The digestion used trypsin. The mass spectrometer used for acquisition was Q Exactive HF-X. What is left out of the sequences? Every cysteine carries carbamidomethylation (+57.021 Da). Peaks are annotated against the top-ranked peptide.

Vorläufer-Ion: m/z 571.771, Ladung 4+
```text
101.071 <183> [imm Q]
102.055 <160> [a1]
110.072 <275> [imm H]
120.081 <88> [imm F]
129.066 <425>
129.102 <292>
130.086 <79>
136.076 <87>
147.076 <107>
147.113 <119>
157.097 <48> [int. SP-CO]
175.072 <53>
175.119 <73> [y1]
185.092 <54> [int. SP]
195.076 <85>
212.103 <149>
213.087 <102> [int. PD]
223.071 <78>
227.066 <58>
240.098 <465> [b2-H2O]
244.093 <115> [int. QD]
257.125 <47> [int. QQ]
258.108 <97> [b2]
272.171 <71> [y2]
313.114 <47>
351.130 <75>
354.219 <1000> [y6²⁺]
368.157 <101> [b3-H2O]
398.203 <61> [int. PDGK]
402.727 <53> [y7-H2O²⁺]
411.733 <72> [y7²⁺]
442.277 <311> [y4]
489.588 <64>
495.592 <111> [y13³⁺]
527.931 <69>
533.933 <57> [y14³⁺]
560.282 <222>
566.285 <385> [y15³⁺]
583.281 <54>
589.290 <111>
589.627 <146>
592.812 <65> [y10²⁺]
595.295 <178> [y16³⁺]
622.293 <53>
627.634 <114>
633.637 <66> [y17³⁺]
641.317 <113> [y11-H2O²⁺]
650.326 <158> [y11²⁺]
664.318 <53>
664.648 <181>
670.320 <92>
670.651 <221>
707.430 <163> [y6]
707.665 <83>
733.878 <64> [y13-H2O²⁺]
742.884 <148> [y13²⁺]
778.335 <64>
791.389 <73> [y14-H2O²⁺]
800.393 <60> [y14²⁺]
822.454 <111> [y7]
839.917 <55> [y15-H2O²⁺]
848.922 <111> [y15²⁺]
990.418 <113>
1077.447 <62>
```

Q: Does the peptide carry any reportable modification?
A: No.

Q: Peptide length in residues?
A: A total of 20 residues.

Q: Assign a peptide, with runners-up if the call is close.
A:
1) EQQDSPDGKDSFQDHKGLPR	0.99

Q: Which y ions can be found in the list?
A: y1, y2, y4, y6, y7, y10, y11, y13, y14, y15, y16 and y17.

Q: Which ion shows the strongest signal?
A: m/z 354.219 is due to y6²⁺, that is, the last 6 residues (HKGLPR), charge 2+.

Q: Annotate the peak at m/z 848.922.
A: m/z 848.922, ion y15²⁺, the last 15 residues (PDGKDSFQDHKGLPR), charge 2+.

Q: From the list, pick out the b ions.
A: b2.